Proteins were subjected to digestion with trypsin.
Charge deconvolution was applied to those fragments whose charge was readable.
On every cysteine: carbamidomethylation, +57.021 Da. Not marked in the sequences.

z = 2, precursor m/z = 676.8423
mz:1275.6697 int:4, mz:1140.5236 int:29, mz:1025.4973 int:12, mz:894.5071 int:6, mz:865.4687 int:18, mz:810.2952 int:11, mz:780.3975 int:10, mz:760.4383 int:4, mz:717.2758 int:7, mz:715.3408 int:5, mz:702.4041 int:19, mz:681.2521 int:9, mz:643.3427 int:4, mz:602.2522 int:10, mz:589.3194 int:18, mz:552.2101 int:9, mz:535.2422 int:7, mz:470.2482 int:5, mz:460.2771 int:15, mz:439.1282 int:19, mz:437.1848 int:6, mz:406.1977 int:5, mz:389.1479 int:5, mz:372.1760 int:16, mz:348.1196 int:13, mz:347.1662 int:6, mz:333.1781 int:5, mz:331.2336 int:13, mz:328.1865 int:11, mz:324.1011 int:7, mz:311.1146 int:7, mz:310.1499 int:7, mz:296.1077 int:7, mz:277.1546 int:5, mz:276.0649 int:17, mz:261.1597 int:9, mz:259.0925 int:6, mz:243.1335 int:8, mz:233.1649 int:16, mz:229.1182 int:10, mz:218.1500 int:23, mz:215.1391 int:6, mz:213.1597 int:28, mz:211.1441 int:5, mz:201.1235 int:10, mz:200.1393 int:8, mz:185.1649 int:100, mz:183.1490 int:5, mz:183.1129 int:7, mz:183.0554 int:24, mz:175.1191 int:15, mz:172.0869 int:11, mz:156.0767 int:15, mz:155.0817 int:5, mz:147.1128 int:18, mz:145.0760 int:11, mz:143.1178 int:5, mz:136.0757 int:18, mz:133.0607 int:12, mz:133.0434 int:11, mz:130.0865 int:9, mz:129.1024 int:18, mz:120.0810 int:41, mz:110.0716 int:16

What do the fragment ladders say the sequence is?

The precursor appears at m/z 676.8423 with charge 2+; its neutral mass is 1351.670 Da.

y ladder, read from the C-terminal end, beginning with water plus a proton (19.018):
y1 147.1128: +128.0950 = K
y2 218.1500: +71.0372 = A
y3 331.2336: +113.0836 = L/I
y4 460.2771: +129.0435 = E
y5 589.3194: +129.0423 = E
y6 702.4041: +113.0847 = L/I
y7 865.4687: +163.0646 = Y
y8 1025.4973: +160.0286 = C(+57.02)
y9 1140.5236: +115.0263 = D
Last y ion to whole peptide (MH+): 212.15 = possibly L/I + V

b series from the N-terminal end, starting value H+ (1.007):
b2 213.1597: +212.1524 = possibly L/I + V
b3 328.1865: +115.0268 = D

Reading, N- to C-terminus: [212.1524 Da]DCYLEELAK (unresolved stretches are given as masses). Leu and Ile weigh the same, so both are written L.

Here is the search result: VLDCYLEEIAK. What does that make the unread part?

212.1524 = VL (calculated 212.152)
The whole peptide comes to 1351.669 Da, against 1351.670 measured.

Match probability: 99%
Annotation:
185.1649: a_2
1140.5236: y_9
213.1597: b_2
218.1500: y_2
702.4041: y_6
439.1282: internal-DCY
129.1024: y_1-H2O
136.0757: Y immonium
865.4687: y_7
589.3194: y_5
147.1128: y_1
276.0649: internal-DC
372.1760: internal-LEE
460.2771: y_4
331.2336: y_3
1025.4973: y_8
328.1865: b_3
133.0434: C(cam) immonium
229.1182: internal-LD
201.1235: y_2-NH3
130.0865: y_1-NH3
552.2101: internal-LDCY
243.1335: internal-LE
200.1393: y_2-H2O
296.1077: internal-CY-CO
535.2422: internal-YLEE
324.1011: internal-CY
259.0925: internal-EE
215.1391: internal-LE-CO
437.1848: internal-CYL
389.1479: internal-LDC
277.1546: internal-YL
406.1977: internal-YLE